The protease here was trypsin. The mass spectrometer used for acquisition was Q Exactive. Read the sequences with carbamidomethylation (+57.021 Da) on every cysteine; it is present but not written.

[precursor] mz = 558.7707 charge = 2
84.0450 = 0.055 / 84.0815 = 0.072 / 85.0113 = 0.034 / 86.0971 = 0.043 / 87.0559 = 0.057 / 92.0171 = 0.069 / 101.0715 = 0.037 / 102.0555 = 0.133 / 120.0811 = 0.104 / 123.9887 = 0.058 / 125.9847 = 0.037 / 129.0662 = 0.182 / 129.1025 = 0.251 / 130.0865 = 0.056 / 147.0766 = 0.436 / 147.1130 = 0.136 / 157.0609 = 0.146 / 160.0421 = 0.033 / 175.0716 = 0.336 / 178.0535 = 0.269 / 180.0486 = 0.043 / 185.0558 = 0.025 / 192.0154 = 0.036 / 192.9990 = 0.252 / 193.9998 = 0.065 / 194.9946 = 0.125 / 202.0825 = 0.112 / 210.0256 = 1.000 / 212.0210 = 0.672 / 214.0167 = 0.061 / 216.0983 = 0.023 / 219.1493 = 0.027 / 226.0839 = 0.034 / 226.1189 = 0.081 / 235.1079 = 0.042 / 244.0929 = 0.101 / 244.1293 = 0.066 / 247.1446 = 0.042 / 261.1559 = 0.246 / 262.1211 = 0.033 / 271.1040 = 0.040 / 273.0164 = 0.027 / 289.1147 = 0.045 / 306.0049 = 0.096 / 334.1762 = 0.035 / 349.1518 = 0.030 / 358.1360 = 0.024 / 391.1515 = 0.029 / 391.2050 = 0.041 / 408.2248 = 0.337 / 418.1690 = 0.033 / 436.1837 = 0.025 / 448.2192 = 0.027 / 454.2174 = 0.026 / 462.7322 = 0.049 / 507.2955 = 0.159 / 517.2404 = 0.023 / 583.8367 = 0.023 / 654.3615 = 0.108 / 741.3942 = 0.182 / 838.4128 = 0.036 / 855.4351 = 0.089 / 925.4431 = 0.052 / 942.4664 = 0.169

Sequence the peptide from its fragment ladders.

Precursor at m/z 558.7707 and 2+, hence neutral mass 1115.527 Da.

y ladder from the C-terminus, baseline water + proton = 19.018:
y1 147.1130: +128.0952 = K
y2 261.1559: +114.0429 = N
y3 408.2248: +147.0689 = F
y4 507.2955: +99.0707 = V
y5 654.3615: +147.0660 = F
y6 741.3942: +87.0327 = S
y7 855.4351: +114.0409 = N
y8 942.4664: +87.0313 = S
Spacing between the final y ion and MH+: 174.07 = a gap consistent with S + S

What the steps support is <174.07>SNSFVFNK; they leave the rest open.

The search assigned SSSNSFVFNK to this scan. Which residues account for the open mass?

Gap 174.07 -> SS (174.064)
Whole peptide: calculated 1115.525 Da, measured 1115.527.

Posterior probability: 99%
Matched peaks: a2 (147.0766), y3 (408.2248), b2 (175.0716), y1-H2O (129.1025), y2 (261.1559), y6 (741.3942), y8 (942.4664), y4 (507.2955), b2-H2O (157.0609), y1 (147.1130), y5 (654.3615), Imm-F (120.0811), b3-H2O (244.0929), y7 (855.4351), Imm-K-NH3 (84.0815), y2-NH3 (244.1293), Imm-N (87.0559), y1-NH3 (130.0865), y8-NH3 (925.4431), y8-H2O²⁺ (462.7322), internal-SSN (289.1147), internal-SSN-H2O (271.1040), y7-NH3 (838.4128), internal-SFV (334.1762), internal-NSF (349.1518), internal-NSFV (448.2192), internal-SNSF (436.1837), b4-H2O (358.1360)